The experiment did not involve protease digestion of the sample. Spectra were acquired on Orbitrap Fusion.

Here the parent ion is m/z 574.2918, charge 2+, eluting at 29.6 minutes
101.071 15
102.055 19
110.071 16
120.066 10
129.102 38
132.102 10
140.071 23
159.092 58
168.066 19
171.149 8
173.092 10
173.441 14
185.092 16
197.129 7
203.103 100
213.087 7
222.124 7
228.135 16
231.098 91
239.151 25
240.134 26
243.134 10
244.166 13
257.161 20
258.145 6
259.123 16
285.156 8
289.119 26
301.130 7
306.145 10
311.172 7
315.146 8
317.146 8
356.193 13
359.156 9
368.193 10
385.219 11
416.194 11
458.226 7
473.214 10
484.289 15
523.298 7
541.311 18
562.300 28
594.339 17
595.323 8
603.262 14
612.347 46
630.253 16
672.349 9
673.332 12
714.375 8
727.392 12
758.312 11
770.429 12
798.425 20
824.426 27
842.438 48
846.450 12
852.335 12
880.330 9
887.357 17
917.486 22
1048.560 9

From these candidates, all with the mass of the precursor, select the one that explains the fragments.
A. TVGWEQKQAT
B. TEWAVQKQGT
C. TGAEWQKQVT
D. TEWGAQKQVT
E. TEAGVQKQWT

E

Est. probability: 99%
Peak annotations: [(101.071, "imm. Q"), (102.055, "y1-H2O"), (120.066, "y1"), (159.092, "imm. W"), (203.103, "a2"), (213.087, "b2-H2O"), (228.135, "VQ internal"), (231.098, "b2"), (257.161, "QK internal"), (285.156, "GVQ internal"), (306.145, "y2"), (315.146, "QW internal"), (356.193, "AGVQ internal"), (359.156, "b4"), (385.219, "QKQ internal"), (416.194, "y3-H2O"), (458.226, "b5"), (484.289, "VQKQ internal"), (562.300, "y4"), (672.349, "y5-H2O"), (673.332, "y5-NH3"), (714.375, "b7"), (824.426, "b8-H2O"), (842.438, "b8"), (846.450, "y7"), (917.486, "y8")]